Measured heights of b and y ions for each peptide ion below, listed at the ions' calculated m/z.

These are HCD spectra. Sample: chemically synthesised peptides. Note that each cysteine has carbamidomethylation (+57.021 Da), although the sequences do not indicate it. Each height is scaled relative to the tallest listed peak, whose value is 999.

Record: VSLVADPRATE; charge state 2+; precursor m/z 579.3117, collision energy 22
148.060 100 y1
187.108 160 b2
249.108 20 y2
300.192 320 b3
399.260 330 b4
429.719 70 y8++
470.297 110 b5
486.261 390 y9++
505.785 30 b10++
529.777 70 y10++
573.299 839 y5
585.324 130 b6
688.326 340 y6
759.363 999 y7
858.432 509 y8
909.515 10 b9
971.516 150 y9
1058.548 80 y10

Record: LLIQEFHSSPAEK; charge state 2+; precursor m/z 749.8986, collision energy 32
147.113 230 y1
227.175 999 b2
276.155 150 y2
340.259 110 b3
347.193 70 y3
378.188 30 y7++
444.245 440 y4
451.722 20 y8++
468.318 40 b4
516.243 40 y9++
531.277 210 y5
580.273 170 y10++
597.361 50 b5
618.309 380 y6
636.815 480 y11++
693.357 140 y12++
744.429 20 b6
755.368 310 y7
881.488 70 b7
902.437 330 y8
968.520 50 b8
1031.479 350 y9
1055.552 50 b9
1159.538 300 y10
1223.642 30 b11
1272.622 240 y11
1352.684 50 b12
1385.706 10 y12

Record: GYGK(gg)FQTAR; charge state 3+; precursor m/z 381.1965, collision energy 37
175.119 579 y1
221.092 120 b2
246.156 230 y2
347.204 519 y3
475.262 400 y4
622.331 999 y5
864.469 50 y6

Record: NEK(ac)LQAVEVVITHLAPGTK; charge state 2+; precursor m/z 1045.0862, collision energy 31
402.235 470 y4
414.198 999 b3
473.272 140 y5
527.282 260 b4
586.356 50 y6
655.341 60 b5
723.415 140 y7
726.378 160 b6
824.462 200 y8
825.446 80 b7
937.547 80 y9
1036.615 300 y10
1135.683 150 y11
1264.726 360 y12
1265.710 70 b11
1363.794 200 y13
1434.832 320 y14
1562.890 230 y15
1675.974 90 y16

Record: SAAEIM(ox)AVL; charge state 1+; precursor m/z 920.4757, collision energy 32
159.076 120 b2
230.114 330 b3
231.170 60 y2
359.156 999 b4
449.243 80 y4
472.240 400 b5
562.327 40 y5
619.276 310 b6
690.313 410 b7
789.381 100 b8

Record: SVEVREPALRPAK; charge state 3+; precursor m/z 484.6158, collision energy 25
147.113 10 y1
187.108 130 b2
316.150 10 b3
376.742 70 y7++
519.314 20 y9++
568.849 130 y10++
569.322 30 b10++
584.388 20 y5
633.370 999 y11++
653.367 50 b12++
682.904 30 y12++
700.362 40 b6
752.478 10 y7

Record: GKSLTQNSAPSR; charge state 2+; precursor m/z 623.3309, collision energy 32
175.119 70 y1
186.124 629 b2
273.156 160 b3
359.204 340 y3
386.240 110 b4
430.241 150 y4
430.715 50 y8++
517.273 190 y5
631.316 380 y6
759.374 480 y7
816.421 80 b8
860.422 839 y8
887.458 60 b9
973.506 450 y9
1060.538 999 y10

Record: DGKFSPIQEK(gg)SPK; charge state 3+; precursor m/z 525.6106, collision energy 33
147.113 60 y1
173.056 10 b2
244.166 180 y2
268.129 20 b5++
287.171 10 y4++
301.151 40 b3
316.656 330 b6++
331.198 280 y3
373.198 20 b7++
415.722 20 y6++
437.227 10 b8++
448.219 70 b4
520.790 40 y8++
535.251 999 b5
573.336 300 y4
632.304 430 b6
702.378 559 y5
745.388 310 b7
830.437 759 y6
873.446 40 b8
943.521 50 y7
1040.573 20 y8

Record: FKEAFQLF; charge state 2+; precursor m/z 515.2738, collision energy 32
166.086 999 y1
276.171 120 b2
279.170 330 y2
312.163 30 b5++
376.192 100 b6++
405.213 80 b3
407.229 20 y3
476.250 150 b4
623.319 180 b5
751.377 470 b6
864.461 160 b7
882.472 40 y7

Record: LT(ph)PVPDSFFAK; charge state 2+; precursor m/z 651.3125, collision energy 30
147.113 70 y1
218.150 50 y2
295.105 150 b2
365.218 20 y3
406.203 100 y7++
491.227 30 b4
504.263 40 y9++
512.287 20 y4
599.319 100 y5
714.346 30 y6
811.398 999 y7
910.467 90 y8
1007.520 300 y9

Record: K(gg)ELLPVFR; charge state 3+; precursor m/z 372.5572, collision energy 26
175.119 50 y1
259.658 350 y4++
322.187 150 y2
372.188 190 b2
421.256 170 y3
485.272 549 b3
518.309 999 y4
598.356 90 b4
631.393 40 y5

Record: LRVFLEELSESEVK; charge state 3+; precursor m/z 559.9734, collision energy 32
147.113 120 y1
246.181 180 y2
270.192 30 b2
315.210 20 b5++
339.669 30 y6++
369.261 30 b3
375.224 40 y3
379.732 30 b6++
396.211 30 y7++
444.253 50 b7++
462.256 270 y4
516.329 340 b4
544.311 20 b9++
591.298 210 y5
629.413 390 b5
678.330 999 y6
758.456 509 b6
791.415 290 y7
887.499 819 b7
920.457 150 y8
1000.583 60 b8
1049.500 50 y9
1087.615 10 b9